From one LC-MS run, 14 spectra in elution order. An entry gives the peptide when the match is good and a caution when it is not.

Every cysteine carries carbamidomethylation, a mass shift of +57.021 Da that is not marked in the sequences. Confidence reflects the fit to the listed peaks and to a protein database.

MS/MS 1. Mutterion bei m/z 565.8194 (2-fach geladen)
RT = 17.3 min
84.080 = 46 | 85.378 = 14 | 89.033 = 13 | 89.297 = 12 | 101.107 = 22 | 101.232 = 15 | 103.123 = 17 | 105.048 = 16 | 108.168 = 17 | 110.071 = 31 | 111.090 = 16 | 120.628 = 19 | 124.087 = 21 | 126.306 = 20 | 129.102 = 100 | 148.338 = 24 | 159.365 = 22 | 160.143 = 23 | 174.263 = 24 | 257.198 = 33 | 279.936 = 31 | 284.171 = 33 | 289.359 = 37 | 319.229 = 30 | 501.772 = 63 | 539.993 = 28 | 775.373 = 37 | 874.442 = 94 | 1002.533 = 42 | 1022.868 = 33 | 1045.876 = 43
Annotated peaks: nothing assigned
Hits: unassigned

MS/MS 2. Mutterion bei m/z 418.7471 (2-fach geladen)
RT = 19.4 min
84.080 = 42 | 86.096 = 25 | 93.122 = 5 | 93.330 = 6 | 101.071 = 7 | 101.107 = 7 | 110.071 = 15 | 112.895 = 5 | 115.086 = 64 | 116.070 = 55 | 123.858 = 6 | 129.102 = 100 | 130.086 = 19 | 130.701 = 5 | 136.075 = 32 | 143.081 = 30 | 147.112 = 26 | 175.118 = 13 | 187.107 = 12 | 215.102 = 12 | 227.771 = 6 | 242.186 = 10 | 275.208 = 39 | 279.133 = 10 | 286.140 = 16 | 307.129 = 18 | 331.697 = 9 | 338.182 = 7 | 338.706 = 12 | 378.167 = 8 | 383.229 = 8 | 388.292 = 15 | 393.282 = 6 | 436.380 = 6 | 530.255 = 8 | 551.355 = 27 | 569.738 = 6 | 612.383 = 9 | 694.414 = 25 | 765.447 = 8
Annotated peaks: 147.112 [y1], 275.208 [y2], 388.292 [y3], 551.355 [y4], 694.414 [y5], 765.447 [y6], 383.229 [y6++], 143.081 [b2], 286.140 [b3], 129.102 [y1-H2O], 130.086 [y1-NH3], 338.706 [y5-H2O++], 115.086 [a2], 187.107 [int AE(me)-CO], 215.102 [int AE(me)], 242.186 [int IK], 279.133 [int E(me)Y-CO], 307.129 [int E(me)Y], 378.167 [int AE(me)Y], 84.080 [K-NH3 immonium], 86.096 [L/I immonium], 101.107 [K immonium], 136.075 [Y immonium]
Hits: {"AAE(me)YIKK": 0.90}
Calculated mass: 835.4804 Da | Bonds covered: 6 of 6 | Species: Prevotella intermedia

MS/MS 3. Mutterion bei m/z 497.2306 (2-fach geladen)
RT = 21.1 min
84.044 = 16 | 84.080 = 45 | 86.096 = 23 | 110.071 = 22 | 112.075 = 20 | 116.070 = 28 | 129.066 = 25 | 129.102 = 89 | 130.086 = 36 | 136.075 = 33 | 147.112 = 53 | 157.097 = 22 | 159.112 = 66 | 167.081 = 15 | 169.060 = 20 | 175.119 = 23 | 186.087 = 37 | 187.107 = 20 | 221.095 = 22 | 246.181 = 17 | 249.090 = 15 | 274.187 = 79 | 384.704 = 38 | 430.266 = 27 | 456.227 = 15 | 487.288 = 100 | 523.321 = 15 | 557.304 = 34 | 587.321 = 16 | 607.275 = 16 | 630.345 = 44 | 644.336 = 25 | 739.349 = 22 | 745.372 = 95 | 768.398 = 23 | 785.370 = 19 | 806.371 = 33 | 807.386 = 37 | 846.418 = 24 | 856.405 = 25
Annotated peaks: 147.112 [y1], 246.181 [y2], 430.266 [y4], 487.288 [y5], 630.345 [y6], 745.372 [y7], 846.418 [y8], 249.090 [b2], 129.102 [y1-H2O], 130.086 [y1-NH3], 221.095 [a2], 84.080 [K-NH3 immonium]
Hits: {"M(ox)TDE(me)GPSVK": 0.90}
Calculated mass: 992.4485 Da | Bonds covered: 7 of 8

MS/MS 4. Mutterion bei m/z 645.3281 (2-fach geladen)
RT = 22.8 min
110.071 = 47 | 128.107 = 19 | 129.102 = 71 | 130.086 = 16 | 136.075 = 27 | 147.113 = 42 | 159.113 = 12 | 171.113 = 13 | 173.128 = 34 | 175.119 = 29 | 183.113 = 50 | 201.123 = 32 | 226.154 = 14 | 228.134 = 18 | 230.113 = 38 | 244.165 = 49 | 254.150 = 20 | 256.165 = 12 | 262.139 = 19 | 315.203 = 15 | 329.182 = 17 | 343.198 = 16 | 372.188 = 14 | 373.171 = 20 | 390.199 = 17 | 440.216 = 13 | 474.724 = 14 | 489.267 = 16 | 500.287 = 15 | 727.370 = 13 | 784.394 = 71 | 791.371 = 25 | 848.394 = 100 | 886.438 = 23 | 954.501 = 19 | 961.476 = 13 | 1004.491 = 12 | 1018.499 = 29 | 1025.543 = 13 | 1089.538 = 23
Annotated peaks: 147.113 [y1], 244.165 [y2], 500.287 [y5], 791.371 [y8], 848.394 [y9], 961.476 [y10], 1018.499 [y11], 1089.538 [y12], 201.123 [b2], 329.182 [b4], 129.102 [y1-H2O], 130.086 [y1-NH3], 226.154 [y2-H2O], 727.370 [y8-CH4SO], 784.394 [y9-CH4SO], 954.501 [y11-CH4SO], 1025.543 [y12-CH4SO], 183.113 [b2-H2O], 254.150 [b3-H2O], 173.128 [a2], 171.113 [int GL], 228.134 [int GLG], 230.113 [int TAG], 343.198 [int TAGL]
Hits: {"VTAGLGGM(ox)SGAQPK": 0.98}
Calculated mass: 1288.6445 Da | Bonds covered: 8 of 13 | Species: Prevotella intermedia

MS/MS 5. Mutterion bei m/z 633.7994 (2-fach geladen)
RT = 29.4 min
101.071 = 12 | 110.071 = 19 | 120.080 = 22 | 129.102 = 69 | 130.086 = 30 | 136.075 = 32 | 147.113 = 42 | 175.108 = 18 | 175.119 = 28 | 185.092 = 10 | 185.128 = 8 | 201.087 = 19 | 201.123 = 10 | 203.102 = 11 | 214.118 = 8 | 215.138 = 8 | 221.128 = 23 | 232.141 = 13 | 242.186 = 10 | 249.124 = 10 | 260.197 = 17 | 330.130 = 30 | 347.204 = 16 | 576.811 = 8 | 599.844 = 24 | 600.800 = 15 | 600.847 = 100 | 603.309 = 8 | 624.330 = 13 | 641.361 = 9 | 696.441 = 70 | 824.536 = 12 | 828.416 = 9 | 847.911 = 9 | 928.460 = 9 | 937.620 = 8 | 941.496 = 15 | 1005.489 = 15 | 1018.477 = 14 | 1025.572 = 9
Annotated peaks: 175.119 [y1], 603.309 [y5], 1018.477 [y9], 249.124 [b2], 221.128 [a2], 120.080 [F immonium]
Hits: {"TFANSE(me)EGIER": 0.30}

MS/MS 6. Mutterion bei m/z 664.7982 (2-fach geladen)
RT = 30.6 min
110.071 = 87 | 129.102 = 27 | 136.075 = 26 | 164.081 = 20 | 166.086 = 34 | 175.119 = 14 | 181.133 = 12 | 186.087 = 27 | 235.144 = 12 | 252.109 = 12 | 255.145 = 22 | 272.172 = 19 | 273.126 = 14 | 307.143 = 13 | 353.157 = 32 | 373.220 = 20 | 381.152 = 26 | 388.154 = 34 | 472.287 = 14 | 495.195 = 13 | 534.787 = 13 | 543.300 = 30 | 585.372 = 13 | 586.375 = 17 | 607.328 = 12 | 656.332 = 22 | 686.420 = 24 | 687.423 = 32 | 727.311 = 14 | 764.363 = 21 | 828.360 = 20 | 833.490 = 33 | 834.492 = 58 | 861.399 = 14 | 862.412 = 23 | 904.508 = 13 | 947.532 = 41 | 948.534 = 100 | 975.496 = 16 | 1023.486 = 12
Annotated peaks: 307.143 [y2], 727.311 [y6], 828.360 [y7], 273.126 [b2], 388.154 [b3], 129.102 [y1-H2O], 764.363 [y7-CH4SO]
Hits: {"(ac)-VMDLTATTM(ox)CK": 0.40}

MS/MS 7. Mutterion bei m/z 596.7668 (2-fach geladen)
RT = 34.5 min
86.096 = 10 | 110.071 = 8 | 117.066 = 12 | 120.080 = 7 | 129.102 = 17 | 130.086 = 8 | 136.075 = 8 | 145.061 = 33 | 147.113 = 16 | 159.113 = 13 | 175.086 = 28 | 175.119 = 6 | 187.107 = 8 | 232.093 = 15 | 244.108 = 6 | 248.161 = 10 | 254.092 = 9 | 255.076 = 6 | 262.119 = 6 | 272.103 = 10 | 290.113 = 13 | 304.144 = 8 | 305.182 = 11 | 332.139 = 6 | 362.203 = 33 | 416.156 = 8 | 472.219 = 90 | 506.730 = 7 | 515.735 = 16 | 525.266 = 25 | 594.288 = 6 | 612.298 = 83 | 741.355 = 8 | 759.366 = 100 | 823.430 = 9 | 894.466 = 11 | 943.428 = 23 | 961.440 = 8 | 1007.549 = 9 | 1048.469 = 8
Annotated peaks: 147.113 [y1], 248.161 [y2], 305.182 [y3], 362.203 [y4], 525.266 [y5], 612.298 [y6], 759.366 [y7], 961.440 [y8], 1048.469 [y9], 145.061 [b2], 232.093 [b3], 129.102 [y1-H2O], 130.086 [y1-NH3], 594.288 [y6-H2O], 741.355 [y7-H2O], 943.428 [y8-H2O], 472.219 [y8-H2O++], 515.735 [y9-H2O++], 416.156 [b4-H2O], 117.066 [a2], 262.119 [int SW(ox)-CO], 272.103 [int SW(ox)-H2O], 290.113 [int SW(ox)], 120.080 [F immonium], 136.075 [Y immonium]
Hits: {"SGSW(ox)FSYGGTK": 0.90}
Calculated mass: 1191.5197 Da | Bonds covered: 9 of 10 | Species: Prevotella intermedia

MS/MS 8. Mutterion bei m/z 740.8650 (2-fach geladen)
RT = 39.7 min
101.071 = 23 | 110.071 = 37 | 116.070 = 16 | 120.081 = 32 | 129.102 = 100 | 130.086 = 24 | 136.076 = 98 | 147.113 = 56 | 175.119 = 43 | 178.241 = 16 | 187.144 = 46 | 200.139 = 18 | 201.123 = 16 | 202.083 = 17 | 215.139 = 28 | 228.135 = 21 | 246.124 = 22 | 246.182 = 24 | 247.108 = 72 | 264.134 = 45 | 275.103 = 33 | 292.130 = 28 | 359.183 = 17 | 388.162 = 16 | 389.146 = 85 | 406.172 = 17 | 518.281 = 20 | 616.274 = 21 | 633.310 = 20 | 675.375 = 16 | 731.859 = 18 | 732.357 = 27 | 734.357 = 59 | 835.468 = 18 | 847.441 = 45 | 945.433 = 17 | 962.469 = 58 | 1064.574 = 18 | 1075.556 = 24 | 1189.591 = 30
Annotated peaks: 147.113 [y1], 246.182 [y2], 518.281 [y4], 633.310 [y5], 734.357 [y6], 847.441 [y7], 962.469 [y8], 1075.556 [y9], 1189.591 [y10], 292.130 [b2], 406.172 [b3], 129.102 [y1-H2O], 130.086 [y1-NH3], 275.103 [b2-NH3], 388.162 [b3-H2O], 389.146 [b3-NH3], 616.274 [b5-H2O], 945.433 [b8-H2O], 101.071 [a1], 264.134 [a2], 731.859 [parent-H2O++], 187.144 [int IT-CO], 200.139 [int NL-CO], 215.139 [int IT], 228.135 [int NL], 136.076 [Y immonium], 732.357 [parent-H2O++ isotope]
Hits: {"QYNLDITDEE(me)VK": 0.45, "QYNLDITDE(me)EVK": 0.45}

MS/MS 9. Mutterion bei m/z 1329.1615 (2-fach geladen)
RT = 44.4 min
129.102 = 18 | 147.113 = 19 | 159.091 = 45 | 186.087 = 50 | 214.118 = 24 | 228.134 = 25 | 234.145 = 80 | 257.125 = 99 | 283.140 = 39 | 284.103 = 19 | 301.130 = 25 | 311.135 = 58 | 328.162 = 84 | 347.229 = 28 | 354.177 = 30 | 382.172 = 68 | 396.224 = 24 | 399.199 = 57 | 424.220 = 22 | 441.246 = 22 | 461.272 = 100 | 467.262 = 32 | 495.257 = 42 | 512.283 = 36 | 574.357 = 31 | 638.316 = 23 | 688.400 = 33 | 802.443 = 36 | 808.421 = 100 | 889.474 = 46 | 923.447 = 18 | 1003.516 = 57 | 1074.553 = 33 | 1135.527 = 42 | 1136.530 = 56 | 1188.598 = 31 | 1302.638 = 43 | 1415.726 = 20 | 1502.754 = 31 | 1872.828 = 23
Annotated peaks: nothing assigned
Hits: none found

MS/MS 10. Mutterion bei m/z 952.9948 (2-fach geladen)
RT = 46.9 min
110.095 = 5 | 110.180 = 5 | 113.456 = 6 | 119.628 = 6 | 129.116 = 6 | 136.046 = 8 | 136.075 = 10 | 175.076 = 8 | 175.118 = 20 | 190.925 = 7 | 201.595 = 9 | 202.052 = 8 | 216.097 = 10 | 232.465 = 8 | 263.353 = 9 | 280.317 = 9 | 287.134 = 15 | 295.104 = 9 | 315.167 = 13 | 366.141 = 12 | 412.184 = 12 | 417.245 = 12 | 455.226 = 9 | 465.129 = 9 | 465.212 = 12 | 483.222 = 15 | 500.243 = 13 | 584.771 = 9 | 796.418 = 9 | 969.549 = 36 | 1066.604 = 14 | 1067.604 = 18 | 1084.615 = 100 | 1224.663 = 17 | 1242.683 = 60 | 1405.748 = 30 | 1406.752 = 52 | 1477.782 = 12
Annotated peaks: 175.118 [y1], 417.245 [y3], 1084.615 [y9], 1242.683 [y11], 1405.748 [y12], 315.167 [b4], 500.243 [b6], 287.134 [y2-NH3], 969.549 [y8-H2O], 1066.604 [y9-H2O], 1224.663 [y11-H2O], 412.184 [b5-NH3], 483.222 [b6-NH3], 216.097 [int TN], 136.075 [Y immonium], 1067.604 [y9-H2O isotope], 1406.752 [y12 isotope]
Hits: {"GGVTNAYGTPW(ox)GLVVLER": 0.35}

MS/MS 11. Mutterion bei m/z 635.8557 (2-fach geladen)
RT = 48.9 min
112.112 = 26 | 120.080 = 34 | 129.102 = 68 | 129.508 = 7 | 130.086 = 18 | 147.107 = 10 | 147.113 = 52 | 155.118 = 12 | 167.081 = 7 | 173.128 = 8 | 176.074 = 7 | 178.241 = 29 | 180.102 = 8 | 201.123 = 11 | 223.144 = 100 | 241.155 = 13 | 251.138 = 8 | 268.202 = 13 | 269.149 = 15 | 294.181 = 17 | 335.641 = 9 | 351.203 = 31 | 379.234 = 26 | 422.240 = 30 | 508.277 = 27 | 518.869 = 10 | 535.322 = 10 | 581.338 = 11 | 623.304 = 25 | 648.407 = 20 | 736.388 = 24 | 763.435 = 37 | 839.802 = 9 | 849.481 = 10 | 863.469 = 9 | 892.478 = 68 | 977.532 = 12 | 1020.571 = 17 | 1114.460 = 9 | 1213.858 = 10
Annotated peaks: 147.113 [y1], 508.277 [y4], 623.304 [y5], 736.388 [y6], 849.481 [y7], 129.102 [y1-H2O], 130.086 [y1-NH3]
Hits: {"RQHIIDTM(ox)IK": 0.50, "RTYIIDTM(ox)IK isolated at M+1": 0.20}

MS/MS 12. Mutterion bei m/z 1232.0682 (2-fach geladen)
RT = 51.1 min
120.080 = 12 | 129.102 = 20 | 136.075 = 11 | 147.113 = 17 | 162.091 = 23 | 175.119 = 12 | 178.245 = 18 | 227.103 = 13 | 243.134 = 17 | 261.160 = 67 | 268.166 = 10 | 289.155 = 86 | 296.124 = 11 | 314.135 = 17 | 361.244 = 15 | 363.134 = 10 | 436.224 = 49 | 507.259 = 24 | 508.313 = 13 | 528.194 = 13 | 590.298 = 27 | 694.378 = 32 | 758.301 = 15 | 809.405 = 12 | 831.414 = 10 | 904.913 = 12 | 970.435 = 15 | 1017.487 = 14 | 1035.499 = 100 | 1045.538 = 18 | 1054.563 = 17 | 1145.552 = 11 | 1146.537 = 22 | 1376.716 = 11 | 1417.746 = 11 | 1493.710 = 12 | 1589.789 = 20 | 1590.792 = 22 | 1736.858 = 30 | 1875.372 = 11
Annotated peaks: 147.113 [y1], 361.244 [y3], 508.313 [y4], 694.378 [y6], 809.405 [y7], 1035.499 [y9], 1493.710 [y13], 289.155 [b2], 436.224 [b3], 507.259 [b4], 970.435 [b8], 129.102 [y1-H2O], 1017.487 [y9-H2O], 1145.552 [y10-H2O], 1146.537 [y10-NH3], 590.298 [b5-H2O], 261.160 [a2], 227.103 [int PE], 363.134 [int TM(ox)N], 528.194 [int PEDGE], 120.080 [F immonium], 136.075 [Y immonium]
Hits: {"(+26)-VYFATM(ox)NTTTQQPEDGEFTLK": 0.90}
Calculated mass: 2462.1312 Da | Bonds covered: 10 of 20

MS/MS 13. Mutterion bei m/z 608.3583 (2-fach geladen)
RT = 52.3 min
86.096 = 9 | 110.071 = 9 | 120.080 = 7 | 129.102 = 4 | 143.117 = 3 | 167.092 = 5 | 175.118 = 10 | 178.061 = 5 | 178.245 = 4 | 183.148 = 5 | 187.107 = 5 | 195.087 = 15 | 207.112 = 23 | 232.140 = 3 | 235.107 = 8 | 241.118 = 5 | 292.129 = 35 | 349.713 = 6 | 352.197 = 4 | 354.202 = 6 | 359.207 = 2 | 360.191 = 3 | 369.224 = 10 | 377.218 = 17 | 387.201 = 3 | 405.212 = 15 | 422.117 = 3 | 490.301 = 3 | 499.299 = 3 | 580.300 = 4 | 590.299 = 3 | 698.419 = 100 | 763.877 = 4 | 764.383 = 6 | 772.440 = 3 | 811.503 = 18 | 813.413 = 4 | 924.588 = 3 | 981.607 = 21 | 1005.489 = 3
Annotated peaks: 175.118 [y1], 232.140 [y2], 698.419 [y6], 349.713 [y6++], 811.503 [y7], 924.588 [y8], 981.607 [y9], 235.107 [b2], 292.129 [b3], 405.212 [b4], 387.201 [b4-H2O], 207.112 [a2], 377.218 [a4], 241.118 [int PE(me)], 354.202 [int IPE(me)], 86.096 [L/I immonium], 120.080 [F immonium]
Hits: {"SFGLIPE(me)IIGR": 0.85}
Calculated mass: 1214.7023 Da | Bonds covered: 6 of 10 | Species: Prevotella intermedia

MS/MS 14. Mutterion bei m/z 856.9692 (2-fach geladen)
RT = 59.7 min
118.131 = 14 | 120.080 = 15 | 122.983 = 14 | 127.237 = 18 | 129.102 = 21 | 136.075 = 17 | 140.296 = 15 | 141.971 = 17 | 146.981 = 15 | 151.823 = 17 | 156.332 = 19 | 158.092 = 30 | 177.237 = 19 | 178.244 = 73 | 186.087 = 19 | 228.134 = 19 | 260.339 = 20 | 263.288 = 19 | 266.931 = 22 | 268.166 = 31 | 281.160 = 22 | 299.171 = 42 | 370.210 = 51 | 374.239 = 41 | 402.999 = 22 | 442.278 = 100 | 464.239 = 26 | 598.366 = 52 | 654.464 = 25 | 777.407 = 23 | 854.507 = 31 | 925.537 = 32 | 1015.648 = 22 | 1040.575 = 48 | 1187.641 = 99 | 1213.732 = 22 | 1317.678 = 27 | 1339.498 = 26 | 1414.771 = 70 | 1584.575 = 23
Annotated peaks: 442.278 [y4], 598.366 [y6], 854.507 [y8], 925.537 [y9], 1040.575 [y10], 1187.641 [y11], 1414.771 [y13], 186.087 [b2], 299.171 [b3], 281.160 [b3-H2O], 158.092 [a2], 228.134 [int LN], 268.166 [int PGI], 120.080 [F immonium]
Hits: {"NALNLFDALE(me)GVPGIR": 0.90}
Calculated mass: 1711.9257 Da | Bonds covered: 8 of 15

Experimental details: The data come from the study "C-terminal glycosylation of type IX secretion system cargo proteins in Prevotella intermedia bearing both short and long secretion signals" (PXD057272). The specimen is from Prevotella intermedia ATCC 25611 = DSM 20706. Conditions of this sample: strain: ATCC 25611; medium: brain-heart infusion and tryptic soy broth with hemin, vitamin K and cysteine; time: 24 h growth. Digested with trypsin. Mass spectrometer used: Orbitrap Fusion Lumos.